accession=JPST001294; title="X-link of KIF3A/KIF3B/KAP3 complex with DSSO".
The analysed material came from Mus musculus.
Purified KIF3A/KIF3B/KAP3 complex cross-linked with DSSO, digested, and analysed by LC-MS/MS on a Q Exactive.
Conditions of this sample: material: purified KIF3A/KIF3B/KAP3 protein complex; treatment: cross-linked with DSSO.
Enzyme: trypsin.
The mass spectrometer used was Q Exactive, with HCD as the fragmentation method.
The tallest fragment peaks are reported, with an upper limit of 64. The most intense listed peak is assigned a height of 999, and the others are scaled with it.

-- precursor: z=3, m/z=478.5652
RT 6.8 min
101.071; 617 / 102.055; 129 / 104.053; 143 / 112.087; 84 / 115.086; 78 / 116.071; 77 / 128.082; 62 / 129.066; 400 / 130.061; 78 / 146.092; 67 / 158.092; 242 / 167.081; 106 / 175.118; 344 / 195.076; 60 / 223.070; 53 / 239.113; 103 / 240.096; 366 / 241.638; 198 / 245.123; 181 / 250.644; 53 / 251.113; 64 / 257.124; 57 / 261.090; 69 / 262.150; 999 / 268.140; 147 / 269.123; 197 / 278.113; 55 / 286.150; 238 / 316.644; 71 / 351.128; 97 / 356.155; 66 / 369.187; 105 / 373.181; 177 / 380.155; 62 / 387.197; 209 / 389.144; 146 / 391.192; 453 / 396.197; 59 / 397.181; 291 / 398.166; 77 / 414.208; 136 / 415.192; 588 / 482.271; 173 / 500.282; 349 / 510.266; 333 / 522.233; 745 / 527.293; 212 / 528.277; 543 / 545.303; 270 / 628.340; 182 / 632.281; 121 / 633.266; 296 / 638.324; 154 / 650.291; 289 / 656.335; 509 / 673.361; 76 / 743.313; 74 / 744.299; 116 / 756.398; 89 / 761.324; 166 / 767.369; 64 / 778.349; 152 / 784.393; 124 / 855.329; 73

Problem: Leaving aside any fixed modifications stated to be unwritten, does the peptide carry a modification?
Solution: No.

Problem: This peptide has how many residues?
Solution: Length: 11 residues.

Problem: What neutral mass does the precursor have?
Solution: 1432.674 Da, the result of (m/z minus 1.00728) times 3.

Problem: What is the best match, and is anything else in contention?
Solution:
* EREIQQQMESR, 99%

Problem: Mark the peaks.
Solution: 101.071: Q immonium; 102.055: a1; 104.053: M immonium; 112.087: R-17 immonium; 158.092: y1-17; 175.118: y1; 245.123: y2-17; 257.124: internal QQ; 261.090: internal ME; 262.150: y2; 268.140: b2-18; 269.123: b2-17; 286.150: b2; 316.644: y5-18^2; 373.181: y3-18; 387.197: a3; 391.192: y3; 397.181: b3-18; 398.166: b3-17; 415.192: b3; 500.282: a4; 510.266: b4-18; 522.233: y4; 527.293: internal REIQ; 528.277: b4; 628.340: a5; 632.281: y5-18; 633.266: y5-17; 638.324: b5-18; 650.291: y5; 656.335: b5; 756.398: a6; 761.324: y6-17; 767.369: b6-17; 778.349: y6; 784.393: b6